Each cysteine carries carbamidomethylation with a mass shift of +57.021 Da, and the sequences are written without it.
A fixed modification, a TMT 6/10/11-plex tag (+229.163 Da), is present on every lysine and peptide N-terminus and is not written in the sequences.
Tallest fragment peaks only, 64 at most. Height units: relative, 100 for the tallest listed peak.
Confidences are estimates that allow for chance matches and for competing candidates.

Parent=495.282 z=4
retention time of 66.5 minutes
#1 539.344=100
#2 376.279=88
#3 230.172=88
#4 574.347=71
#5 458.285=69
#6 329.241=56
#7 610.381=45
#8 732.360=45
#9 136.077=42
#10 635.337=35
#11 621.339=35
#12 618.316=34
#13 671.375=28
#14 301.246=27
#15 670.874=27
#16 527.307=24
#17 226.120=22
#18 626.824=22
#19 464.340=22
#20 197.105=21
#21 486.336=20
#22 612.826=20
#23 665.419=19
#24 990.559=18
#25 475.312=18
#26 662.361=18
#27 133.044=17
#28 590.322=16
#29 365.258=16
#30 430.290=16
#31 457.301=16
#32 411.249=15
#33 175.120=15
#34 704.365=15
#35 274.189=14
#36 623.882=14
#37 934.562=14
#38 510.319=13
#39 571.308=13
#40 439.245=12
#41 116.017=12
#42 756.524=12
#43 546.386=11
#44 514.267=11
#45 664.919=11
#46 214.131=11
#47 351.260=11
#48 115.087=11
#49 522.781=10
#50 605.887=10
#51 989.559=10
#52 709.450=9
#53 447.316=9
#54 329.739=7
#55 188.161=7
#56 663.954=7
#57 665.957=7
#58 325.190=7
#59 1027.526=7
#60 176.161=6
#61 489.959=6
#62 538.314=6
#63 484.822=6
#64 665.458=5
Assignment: VECNVGRPQVAYK (high, 99%)
Mods: only the fixed ones | Formula: C81[13C]8H146N22[15N]2O24S | Intensity explained: 65% | Protein: Elongation factor G (fusA, B8G1W3) | Location: 470-482 | Measured neutral mass: 1977.099 Da | Order taken from the database: G6-R7
Assigned peaks: imm. C(cam) (133.044); imm. Y (136.077); internal GR (214.131); internal PQ (226.120); tag ion (230.172); a(1) (301.246); internal PQV (325.190); b(1) (329.241); y(1) (376.279); a(2) (430.290); internal GRPQ (439.245); b(2) (458.285); b(7)-NH3++ (514.267); b(7)++ (522.781); y(2) (539.344); b(8)++ (571.308); y(8)++ (574.347); a(3) (590.322); y(3) (610.381); b(3) (618.316); y(9)++ (623.882); b(9)-NH3++ (626.824); b(9)++ (635.337); a(4) (704.365); y(4) (709.450); b(4) (732.360); y(6) (934.562); precursor++ (989.559); b(7)-NH3 (1027.526)

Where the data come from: Sampled organism(s): Desulfitobacterium hafniense DCB-2. Sample conditions: strain: DCB-2; material: cells; extract: OFF-Gel peptide fraction; fraction: 12. The enzyme used for digestion was trypsin. How were the spectra acquired? On Orbitrap Fusion Lumos, using HCD.